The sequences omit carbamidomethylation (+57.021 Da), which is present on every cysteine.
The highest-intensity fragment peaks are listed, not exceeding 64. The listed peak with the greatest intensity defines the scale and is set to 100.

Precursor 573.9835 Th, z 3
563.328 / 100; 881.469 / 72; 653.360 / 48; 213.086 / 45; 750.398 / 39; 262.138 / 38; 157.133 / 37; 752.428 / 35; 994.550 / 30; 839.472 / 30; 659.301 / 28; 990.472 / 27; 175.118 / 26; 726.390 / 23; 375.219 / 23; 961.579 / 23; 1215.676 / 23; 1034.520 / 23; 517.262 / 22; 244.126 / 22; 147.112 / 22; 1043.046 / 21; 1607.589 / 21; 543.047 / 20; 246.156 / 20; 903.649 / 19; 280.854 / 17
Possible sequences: unassigned

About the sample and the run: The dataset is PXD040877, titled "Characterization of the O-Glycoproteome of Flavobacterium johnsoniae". Source organism: Flavobacterium johnsoniae UW101. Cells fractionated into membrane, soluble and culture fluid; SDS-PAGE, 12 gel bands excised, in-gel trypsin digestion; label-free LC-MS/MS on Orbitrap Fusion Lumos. The enzyme used for digestion was trypsin. Acquired on Orbitrap Fusion Lumos.